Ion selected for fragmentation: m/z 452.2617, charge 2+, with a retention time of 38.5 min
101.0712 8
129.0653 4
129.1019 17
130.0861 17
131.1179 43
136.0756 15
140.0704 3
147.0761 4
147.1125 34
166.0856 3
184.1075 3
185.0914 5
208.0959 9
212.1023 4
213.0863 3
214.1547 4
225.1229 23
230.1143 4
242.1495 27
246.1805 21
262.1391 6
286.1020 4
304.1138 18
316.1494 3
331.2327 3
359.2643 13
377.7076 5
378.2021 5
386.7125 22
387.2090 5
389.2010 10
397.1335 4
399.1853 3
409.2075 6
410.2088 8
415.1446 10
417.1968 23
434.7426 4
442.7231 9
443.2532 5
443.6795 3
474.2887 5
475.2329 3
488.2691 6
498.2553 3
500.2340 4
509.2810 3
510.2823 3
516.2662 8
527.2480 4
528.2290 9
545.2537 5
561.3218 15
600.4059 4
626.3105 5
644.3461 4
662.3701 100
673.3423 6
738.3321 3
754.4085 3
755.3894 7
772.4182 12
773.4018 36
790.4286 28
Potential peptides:
1. IQTSDLVK - 99%
Mods: none
Monoisotopic mass: 902.5073 Da
Precursor error: +1.7 ppm
Share of listed intensity explained: 67%
Cleavages seen: 7 of 7
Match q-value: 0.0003
Protein's organism: Marchantia polymorpha
Measured neutral mass: 902.509 Da
Interpreted peaks: 147.1125 -> y1, 246.1805 -> y2, 359.2643 -> y3, 474.2887 -> y4, 561.3218 -> y5, 662.3701 -> y6, 790.4286 -> y7, 242.1495 -> b2, 545.2537 -> b5, 129.1019 -> y1-H2O, 130.0861 -> y1-NH3, 772.4182 -> y7-H2O, 773.4018 -> y7-NH3, 386.7125 -> y7-H2O^2, 387.2090 -> y7-NH3^2, 225.1229 -> b2-NH3, 527.2480 -> b5-H2O, 528.2290 -> b5-NH3, 214.1547 -> a2, 443.2532 -> p-H2O^2, 212.1023 -> internal QT-H2O, 230.1143 -> internal QT, 286.1020 -> internal TSD-H2O, 304.1138 -> internal TSD, 316.1494 -> internal SDL, 417.1968 -> internal TSDL, 101.0712 -> imm(Q)

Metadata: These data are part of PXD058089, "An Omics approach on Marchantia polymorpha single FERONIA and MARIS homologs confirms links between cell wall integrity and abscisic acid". Organism(s): Marchantia polymorpha. Protease used: trypsin. The mass spectrometer used was Q Exactive Plus, with HCD as the fragmentation method.